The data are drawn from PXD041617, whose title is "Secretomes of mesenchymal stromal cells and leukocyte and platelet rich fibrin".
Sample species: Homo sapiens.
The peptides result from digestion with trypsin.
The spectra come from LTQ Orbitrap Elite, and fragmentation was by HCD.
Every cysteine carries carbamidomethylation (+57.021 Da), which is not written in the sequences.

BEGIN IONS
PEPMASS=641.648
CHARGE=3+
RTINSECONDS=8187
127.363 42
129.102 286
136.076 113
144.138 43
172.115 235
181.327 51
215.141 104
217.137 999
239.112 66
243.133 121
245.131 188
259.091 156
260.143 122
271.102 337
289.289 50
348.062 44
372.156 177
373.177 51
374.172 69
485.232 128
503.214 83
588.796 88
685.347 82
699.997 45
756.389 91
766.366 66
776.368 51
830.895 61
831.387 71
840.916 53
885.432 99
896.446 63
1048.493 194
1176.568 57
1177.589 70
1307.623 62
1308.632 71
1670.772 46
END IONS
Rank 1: MLEEIMKYEASILTHD
Assignment confidence: 99%
Modified residues: none
Theoretical neutral mass: 1921.9165 Da
Matched intensity: 70%
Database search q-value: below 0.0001
Measured neutral mass: 1921.922 Da
Termini: one end was not made by the enzyme
Order taken from the database: S11-I12, L13-T14, H15-D16
Fragment annotation: 136.08: imm(Y), 217.14: a2, 239.11: TH internal, 243.13: LE internal, 245.13: b2, 259.09: EE internal, 260.14: MK internal, 271.10: y2, 374.17: b3, 485.23: y4, 503.21: b4, 588.80: y10++, 685.35: y6, 756.39: y7, 766.37: y13-H2O++, 830.90: y14-H2O++, 831.39: y14-NH3++, 885.43: y8, 896.45: y15++, 1048.49: y9, 1307.62: y11, 1308.63: y11 M+1